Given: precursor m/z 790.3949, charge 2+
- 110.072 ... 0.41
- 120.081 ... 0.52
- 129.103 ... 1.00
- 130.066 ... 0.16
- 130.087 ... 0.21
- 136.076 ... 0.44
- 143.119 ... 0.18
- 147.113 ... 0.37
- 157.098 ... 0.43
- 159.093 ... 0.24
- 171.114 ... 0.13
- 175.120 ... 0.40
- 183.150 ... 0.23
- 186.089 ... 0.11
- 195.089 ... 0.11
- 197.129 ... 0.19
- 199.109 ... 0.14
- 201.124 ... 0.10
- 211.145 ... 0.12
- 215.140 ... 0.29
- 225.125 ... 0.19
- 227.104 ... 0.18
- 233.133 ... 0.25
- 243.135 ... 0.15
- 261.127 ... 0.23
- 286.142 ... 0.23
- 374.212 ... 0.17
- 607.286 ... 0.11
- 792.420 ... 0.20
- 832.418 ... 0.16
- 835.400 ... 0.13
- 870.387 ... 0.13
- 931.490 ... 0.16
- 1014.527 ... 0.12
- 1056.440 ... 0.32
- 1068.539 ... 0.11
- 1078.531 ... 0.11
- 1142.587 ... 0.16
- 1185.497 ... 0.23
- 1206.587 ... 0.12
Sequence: M[+15.9949]LIQM[+15.9949]VETELGQR (firm)
Mods: oxidation on M1 and oxidation on M5; Chemical formula: C65H114N18O23S2; Calculated monoisotopic mass: 1578.7746 Da; Backbone bonds with an ion: 6 of 12; Measured neutral mass: 1578.775 Da
Fragment ions: y1+ = 175.120 | y7+ = 832.418 | y8+ = 931.490 | y9+ = 1078.531 | y10+ = 1206.587 | b2+ = 261.127 | b3+ = 374.212 | y9-CH4SO+ = 1014.527 | y10-CH4SO+ = 1142.587 | b2-CH4SO+ = 197.129 | a2+ = 233.133

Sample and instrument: Peptides were produced with trypsin as the protease. The technique used to fragment the peptides was HCD.